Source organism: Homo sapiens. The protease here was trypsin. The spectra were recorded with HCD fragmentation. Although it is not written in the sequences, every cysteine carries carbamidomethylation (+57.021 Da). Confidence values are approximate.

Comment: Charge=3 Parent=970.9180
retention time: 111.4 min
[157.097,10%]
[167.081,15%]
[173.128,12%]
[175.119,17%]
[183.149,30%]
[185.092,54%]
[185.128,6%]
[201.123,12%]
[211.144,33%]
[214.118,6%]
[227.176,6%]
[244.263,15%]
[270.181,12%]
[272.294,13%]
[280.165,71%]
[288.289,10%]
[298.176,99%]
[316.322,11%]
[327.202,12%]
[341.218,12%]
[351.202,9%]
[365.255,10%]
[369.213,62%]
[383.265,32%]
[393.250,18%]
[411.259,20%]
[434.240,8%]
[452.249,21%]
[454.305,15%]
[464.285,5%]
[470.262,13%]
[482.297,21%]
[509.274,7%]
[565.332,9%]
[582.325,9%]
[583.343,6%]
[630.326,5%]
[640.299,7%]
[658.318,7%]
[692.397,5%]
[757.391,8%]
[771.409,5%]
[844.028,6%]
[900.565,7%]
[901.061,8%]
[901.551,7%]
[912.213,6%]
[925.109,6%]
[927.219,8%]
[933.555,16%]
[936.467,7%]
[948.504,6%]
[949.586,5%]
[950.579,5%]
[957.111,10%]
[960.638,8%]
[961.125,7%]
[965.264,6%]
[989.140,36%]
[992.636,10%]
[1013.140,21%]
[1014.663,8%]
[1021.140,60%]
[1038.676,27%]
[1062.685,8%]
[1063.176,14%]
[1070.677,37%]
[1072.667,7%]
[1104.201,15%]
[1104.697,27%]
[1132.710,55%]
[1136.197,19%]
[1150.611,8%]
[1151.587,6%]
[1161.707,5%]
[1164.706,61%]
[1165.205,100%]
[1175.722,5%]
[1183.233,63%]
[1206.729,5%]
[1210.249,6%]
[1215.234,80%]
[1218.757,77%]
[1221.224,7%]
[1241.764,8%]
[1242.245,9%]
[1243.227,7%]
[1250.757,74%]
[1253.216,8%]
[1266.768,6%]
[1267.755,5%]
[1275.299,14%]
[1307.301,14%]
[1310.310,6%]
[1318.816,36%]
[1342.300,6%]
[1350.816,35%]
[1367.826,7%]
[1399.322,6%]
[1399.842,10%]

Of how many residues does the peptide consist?
It has 28 residues.

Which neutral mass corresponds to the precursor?
From (m/z − 1.00728) × 3 we get 2909.732 Da.

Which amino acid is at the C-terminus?
Arginine, R.

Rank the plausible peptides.
IPSIATGMVGALLLLLVVALGIGLFM[+15.9949]RR
Reliability: high

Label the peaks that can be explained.
1165.205 y22++ isotope, 298.176 b3, 1215.234 y23++, 1218.757 y24-CH4SO++, 1250.757 y24++, 280.165 b3-H2O, 1183.233 y23-CH4SO++, 369.213 internal PSIA, 1164.706 y22++, 1021.140 y19++, 1132.710 y22-CH4SO++, 185.092 internal PS, 1070.677 y20++, 989.140 y19-CH4SO++, 1318.816 y26-CH4SO++, 1350.816 y26++, 211.144 b2, 383.265 a4, 183.149 a2, 1104.697 y21-CH4SO++ isotope, 1038.676 y20-CH4SO++, 482.297 b5, 411.259 b4, 1136.197 y21++, 393.250 b4-H2O, 175.119 y1, 167.081 internal PS-H2O, 1104.201 y21-CH4SO++, 454.305 a5, 1275.299 y25-CH4SO++, 1307.301 y25++, 470.262 internal PSIAT, 173.128 internal SI-CO, 201.123 internal SI, 341.218 internal VGAL, 270.181 a3, 992.636 y18++, 157.097 internal VG, 957.111 y17++, 1242.245 y24-NH3++, 565.332 b6-H2O, 901.061 y16++ isotope, 900.565 y16++, 185.128 internal IA, 227.176 internal LL, 948.504 y8-NH3, 1342.300 y26-NH3++, 583.343 b6, 925.109 y17-CH4SO++, 1399.322 y27++, 844.028 y15++, 771.409 b8, 1206.729 y23-NH3++, 464.285 b5-H2O, 949.586 prec-CH4SO+++